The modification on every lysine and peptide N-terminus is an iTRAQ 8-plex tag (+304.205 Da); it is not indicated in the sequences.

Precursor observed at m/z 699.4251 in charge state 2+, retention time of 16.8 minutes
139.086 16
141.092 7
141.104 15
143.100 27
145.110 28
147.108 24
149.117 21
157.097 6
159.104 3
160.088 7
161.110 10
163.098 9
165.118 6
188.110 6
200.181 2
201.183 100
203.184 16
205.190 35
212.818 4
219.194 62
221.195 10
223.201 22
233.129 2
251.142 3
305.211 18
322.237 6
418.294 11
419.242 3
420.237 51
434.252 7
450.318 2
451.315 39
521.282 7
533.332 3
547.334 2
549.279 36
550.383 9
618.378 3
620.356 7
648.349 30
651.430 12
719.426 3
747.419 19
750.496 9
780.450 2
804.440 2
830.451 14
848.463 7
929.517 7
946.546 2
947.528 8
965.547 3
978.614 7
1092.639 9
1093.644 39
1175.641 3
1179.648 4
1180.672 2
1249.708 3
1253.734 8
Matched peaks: 451.315 y1, 550.383 y2, 651.430 y3, 750.496 y4, 978.614 y6, 420.237 b1, 549.279 b2, 648.349 b3, 747.419 b4, 848.463 b5, 947.528 b6, 830.451 b5-H2O, 929.517 b6-H2O, 521.282 a2, 620.356 a3, 305.211 whole tag
Sequence: DEVVTVK
Est. probability: 99%
Modifications: only the fixed ones | Monoisotopic mass: 1396.8387 Da | Explained intensity: 33% | Backbone bonds with an ion: 6 of 6 | Order not fixed by the main ion series: none

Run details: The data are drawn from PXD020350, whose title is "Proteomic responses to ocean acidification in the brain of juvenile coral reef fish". The origin of the sample is Acanthochromis polyacanthus. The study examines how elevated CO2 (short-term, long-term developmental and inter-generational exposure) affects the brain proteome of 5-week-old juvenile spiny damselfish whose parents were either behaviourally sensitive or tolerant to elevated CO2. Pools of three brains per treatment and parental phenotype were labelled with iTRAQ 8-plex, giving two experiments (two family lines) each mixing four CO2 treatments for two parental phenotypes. The sample: material: whole brain; time: juvenile, 5 weeks old; extract: protein, tryptic peptides, SCX fractionated; mixed channels: control and elevated CO2 (short-term, long-term, inter-generational) for sensitive and tolerant parental phenotypes. Enzyme: trypsin. Instrument of acquisition: Q Exactive HF.